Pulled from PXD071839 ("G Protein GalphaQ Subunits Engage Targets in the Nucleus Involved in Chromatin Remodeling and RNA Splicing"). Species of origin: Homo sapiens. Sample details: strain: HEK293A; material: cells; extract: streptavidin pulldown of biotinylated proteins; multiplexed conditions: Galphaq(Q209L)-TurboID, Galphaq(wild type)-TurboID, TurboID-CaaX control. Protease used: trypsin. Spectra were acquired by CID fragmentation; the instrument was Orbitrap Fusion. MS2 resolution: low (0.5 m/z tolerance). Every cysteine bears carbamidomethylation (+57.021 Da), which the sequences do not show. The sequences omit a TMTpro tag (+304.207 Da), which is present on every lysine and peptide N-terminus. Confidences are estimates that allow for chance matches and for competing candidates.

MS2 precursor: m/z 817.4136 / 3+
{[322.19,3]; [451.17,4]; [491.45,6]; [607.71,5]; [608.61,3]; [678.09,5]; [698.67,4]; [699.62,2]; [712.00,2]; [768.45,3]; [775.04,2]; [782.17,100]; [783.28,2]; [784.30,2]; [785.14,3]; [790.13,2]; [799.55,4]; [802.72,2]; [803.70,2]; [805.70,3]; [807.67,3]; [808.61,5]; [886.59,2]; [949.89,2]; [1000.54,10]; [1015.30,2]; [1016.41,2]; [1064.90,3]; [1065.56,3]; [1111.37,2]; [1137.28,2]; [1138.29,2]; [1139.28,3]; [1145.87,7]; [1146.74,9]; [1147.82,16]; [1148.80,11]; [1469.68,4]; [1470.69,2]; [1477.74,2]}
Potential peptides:
1. EKDASSCQEQLDEFR | probable, 90%
Modified residues: only the fixed ones | Precursor error: +6.1 ppm | Share of listed intensity explained: 13% | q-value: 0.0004 | Protein match: Microtubule-actin cross-linking factor 1, isoforms 1/2/3/4/5 (MACF1, Q9UPN3) | Taxon: Homo sapiens | Measured neutral mass: 2449.219 Da
Marked peaks:
{[322.19,3] = y2; [451.17,4] = y3; [491.45,6] = b3++; [607.71,5] = n/a; [608.61,3] = n/a; [678.09,5] = n/a; [698.67,4] = n/a; [699.62,2] = n/a; [712.00,2] = n/a; [768.45,3] = n/a; [775.04,2] = n/a; [782.17,100] = n/a; [783.28,2] = n/a; [784.30,2] = n/a; [785.14,3] = n/a; [790.13,2] = n/a; [799.55,4] = n/a; [802.72,2] = n/a; [803.70,2] = n/a; [805.70,3] = n/a; [807.67,3] = n/a; [808.61,5] = n/a; [886.59,2] = b10++; [949.89,2] = n/a; [1000.54,10] = b12++; [1015.30,2] = n/a; [1016.41,2] = n/a; [1064.90,3] = b13++; [1065.56,3] = n/a; [1111.37,2] = n/a; [1137.28,2] = n/a; [1138.29,2] = n/a; [1139.28,3] = n/a; [1145.87,7] = n/a; [1146.74,9] = n/a; [1147.82,16] = n/a; [1148.80,11] = n/a; [1469.68,4] = y12; [1470.69,2] = y12 isotope; [1477.74,2] = n/a}